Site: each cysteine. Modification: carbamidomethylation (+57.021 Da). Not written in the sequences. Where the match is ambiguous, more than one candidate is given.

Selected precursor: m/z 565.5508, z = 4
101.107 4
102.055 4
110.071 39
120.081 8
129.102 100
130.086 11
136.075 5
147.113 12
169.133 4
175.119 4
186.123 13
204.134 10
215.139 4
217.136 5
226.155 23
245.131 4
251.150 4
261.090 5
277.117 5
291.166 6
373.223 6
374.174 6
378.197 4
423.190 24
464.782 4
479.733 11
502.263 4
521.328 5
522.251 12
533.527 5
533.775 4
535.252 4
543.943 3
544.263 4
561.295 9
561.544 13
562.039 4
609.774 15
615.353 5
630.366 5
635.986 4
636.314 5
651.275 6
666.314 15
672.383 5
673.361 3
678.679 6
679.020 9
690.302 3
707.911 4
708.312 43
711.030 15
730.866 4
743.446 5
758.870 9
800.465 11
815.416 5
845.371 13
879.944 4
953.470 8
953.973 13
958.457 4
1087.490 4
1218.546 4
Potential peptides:
1) KPKFELGKLMELHGEGSSSGK 99%
Modifications: none; Molecular formula: C99H163N27O31S; Intensity explained: 93%; Bond coverage: 18 of 20; Order not shown by the fragments: G14-E15, G16-S17
Interpreted peaks: 147.113: y1; 204.134: y2; 291.166: y3; 378.197: y4; 522.251: y6; 708.312: y8; 845.371: y9; 423.190: y9 2+; 958.457: y10; 479.733: y10 2+; 1087.490: y11; 544.263: y11 2+; 1218.546: y12; 609.774: y12 2+; 666.314: y13 2+; 758.870: y15 2+; 815.416: y16 2+; 543.943: y16 3+; 879.944: y17 2+; 953.470: y18 2+; 635.986: y18 3+; 678.679: y19 3+; 711.030: y20 3+; 533.527: y20 4+; 226.155: b2; 630.366: b5; 743.446: b6; 800.465: b7; 464.782: b8 2+; 521.328: b9 2+; 707.911: b12 2+; 129.102: y1-H2O; 130.086: y1-NH3; 186.123: y2-H2O; 690.302: y8-H2O; 535.252: y11-H2O 2+; 101.107: a1; 561.295: p-NH3 4+; 217.136: LM-CO internal; 245.131: LM internal; 251.150: LH internal; 261.090: ME internal; 277.117: FE internal; 373.223: PKF internal; 374.174: LME internal; 502.263: PKFE internal; 615.353: PKFEL internal; 102.055: imm(E); 110.071: imm(H); 120.081: imm(F); 533.775: y20 4+ isotope; 561.544: p-NH3 4+ isotope; 679.020: y19 3+ isotope; 953.973: y18 2+ isotope

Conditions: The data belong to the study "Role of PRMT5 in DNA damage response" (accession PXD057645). The sample derives from Homo sapiens. Recorded for this sample: treatment: untreated. Protein digestion was performed with trypsin. For these measurements the instrument was Orbitrap Exploris 240 and fragmentation was done by HCD.